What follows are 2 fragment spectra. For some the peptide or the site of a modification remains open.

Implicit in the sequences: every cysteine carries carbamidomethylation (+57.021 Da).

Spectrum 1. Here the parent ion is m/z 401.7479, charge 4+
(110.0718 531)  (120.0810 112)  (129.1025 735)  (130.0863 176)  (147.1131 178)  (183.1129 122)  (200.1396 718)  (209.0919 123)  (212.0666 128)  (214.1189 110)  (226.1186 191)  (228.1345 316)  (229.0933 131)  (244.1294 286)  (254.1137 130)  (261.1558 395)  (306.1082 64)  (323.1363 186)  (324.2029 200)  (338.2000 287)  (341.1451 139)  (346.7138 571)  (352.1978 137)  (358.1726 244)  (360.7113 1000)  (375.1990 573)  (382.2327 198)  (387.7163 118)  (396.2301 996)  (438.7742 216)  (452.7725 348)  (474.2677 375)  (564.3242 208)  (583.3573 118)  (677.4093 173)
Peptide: NLKNLHALILVNNK, 99%
Error: +3.4 ppm
Backbone bonds with an ion: 9 of 13
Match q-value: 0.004
Observed mass: 1602.962 Da
Peak assignments: immonium H (110.07); y1-H2O (129.10); y1-NH3 (130.09); y1 (147.11); a2 (200.14); internal VN (214.12); b2 (228.13); internal NN (229.09); y2-NH3 (244.13); y2 (261.16); b6-NH3++ (352.20); y3-NH3 (358.17); b6++ (360.71); y3 (375.20); b7-NH3++ (387.72); b7++ (396.23); b8++ (452.77); y4 (474.27); b5 (583.36)

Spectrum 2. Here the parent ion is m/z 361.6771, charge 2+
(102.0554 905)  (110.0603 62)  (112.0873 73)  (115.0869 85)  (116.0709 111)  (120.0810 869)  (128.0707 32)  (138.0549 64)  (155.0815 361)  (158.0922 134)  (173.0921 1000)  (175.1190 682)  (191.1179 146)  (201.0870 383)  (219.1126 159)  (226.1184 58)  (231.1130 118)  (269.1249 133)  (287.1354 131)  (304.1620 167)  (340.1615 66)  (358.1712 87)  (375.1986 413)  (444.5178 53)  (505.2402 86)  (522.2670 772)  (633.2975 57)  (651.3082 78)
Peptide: unidentified
Observed mass: 721.340 Da

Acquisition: The specimen is from Homo sapiens. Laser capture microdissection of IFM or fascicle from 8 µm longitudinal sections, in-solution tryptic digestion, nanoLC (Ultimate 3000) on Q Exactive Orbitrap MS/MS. Digested with trypsin. Acquired on Q Exactive.